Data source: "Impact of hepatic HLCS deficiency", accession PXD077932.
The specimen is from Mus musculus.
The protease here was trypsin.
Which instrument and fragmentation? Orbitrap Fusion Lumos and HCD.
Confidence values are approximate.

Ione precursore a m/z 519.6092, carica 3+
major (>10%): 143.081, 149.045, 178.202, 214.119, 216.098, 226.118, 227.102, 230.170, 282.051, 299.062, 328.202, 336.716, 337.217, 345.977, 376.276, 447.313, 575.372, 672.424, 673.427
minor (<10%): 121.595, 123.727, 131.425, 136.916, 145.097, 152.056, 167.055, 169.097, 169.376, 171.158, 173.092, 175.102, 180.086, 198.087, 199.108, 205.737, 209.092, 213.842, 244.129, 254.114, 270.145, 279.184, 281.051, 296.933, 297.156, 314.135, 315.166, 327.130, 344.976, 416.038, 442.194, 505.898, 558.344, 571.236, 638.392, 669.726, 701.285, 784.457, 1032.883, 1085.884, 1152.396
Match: AAATPESQEPQAK[TMT6plex] - confident
Modified residues: a TMT 6/10/11-plex tag on K13; Molecular formula: C63[13C]4H110N17[15N]O24; Calculated mass: 1555.8045 Da; Precursor error: +0.8 ppm; Explained intensity: 39%; Cleavages seen: 7 of 12; Species: Mus musculus; Neutral mass: 1555.806 Da; Residues the ladder does not order: P5-E9
Marked peaks:
b2: 143.081
b3: 214.119
AAT-H2O internal: 226.118
intact tag: 230.170
AAT internal: 244.129
ATP internal: 270.145
b4-H2O: 297.156
PES internal: 314.135
b4: 315.166
y4-NH3++: 328.202
y4++: 336.716
y1: 376.276
PESQ internal: 442.194
y2: 447.313
y3-NH3: 558.344
PESQE internal: 571.236
y3: 575.372
y4: 672.424